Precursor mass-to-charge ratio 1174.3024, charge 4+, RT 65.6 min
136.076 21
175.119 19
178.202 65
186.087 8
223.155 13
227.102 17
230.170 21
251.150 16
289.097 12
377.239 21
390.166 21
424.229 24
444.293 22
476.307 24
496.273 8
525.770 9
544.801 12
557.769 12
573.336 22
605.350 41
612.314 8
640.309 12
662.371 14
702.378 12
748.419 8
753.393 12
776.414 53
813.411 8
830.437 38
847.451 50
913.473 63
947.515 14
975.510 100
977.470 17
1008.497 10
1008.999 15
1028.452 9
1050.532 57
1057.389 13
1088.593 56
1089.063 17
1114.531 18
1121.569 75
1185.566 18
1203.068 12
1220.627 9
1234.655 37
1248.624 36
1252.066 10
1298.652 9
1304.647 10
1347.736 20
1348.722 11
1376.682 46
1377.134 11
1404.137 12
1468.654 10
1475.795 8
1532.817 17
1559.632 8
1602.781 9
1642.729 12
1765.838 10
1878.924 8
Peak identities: 975.510 -> b7, 1121.569 -> y10-CH4SO, 913.473 -> y8-CH4SO, 1050.532 -> y9-CH4SO, 1088.593 -> b8, 776.414 -> b5, 847.451 -> b6, 1376.682 -> b10, 605.350 -> b3, 830.437 -> y7, 1234.655 -> y11-CH4SO, 1248.624 -> b9, 476.307 -> b2, 444.293 -> y4, 573.336 -> y5, 230.170 -> cleaved tag, 377.239 -> b1, 136.076 -> immonium Y, 390.166 -> internal PEY, 1347.736 -> y12-CH4SO, 175.119 -> y1, 1185.566 -> y10, 1114.531 -> y9, 1532.817 -> y14-CH4SO, 227.102 -> internal PE, 977.470 -> y8, 251.150 -> internal IH, 1008.999 -> b15^2 M+1, 662.371 -> b4, 947.515 -> a7, 223.155 -> internal IH-CO, 289.097 -> internal C(+57.02)Q, 640.309 -> internal PEYIH, 702.378 -> y6, 753.393 -> internal PEYIHI, 557.769 -> y9^2, 1765.838 -> b13, 1008.497 -> b15^2, 525.770 -> y9-CH4SO^2, 1602.781 -> b12, 1298.652 -> y11, 1220.627 -> a9, 1475.795 -> y13-CH4SO, 186.087 -> internal NA, 1878.924 -> b14, 813.411 -> y7-NH3, 748.419 -> a5
ID: (+229.16)-FVEGNAQLC(+57.02)QPEYIHIC(+57.02)DGSEEEYGQLLAHM(+15.99)QEEGVIR
How sure: 99%
Chemical formula: C199[13C]4H310N53[15N]O68S3
Bonds covered: 23 of 37
Taxon: Mus musculus

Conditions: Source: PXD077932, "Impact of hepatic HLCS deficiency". The sample derives from Mus musculus. The sample: run type: fraction series; material: liver; genotype: Hlcs floxed; time: 24 h fasted; tmt mix: eGFP-injected control and iCre-injected Hlcs liver knockout; fraction: 17. Digested with trypsin. Note that the data were acquired on Orbitrap Fusion Lumos with HCD fragmentation.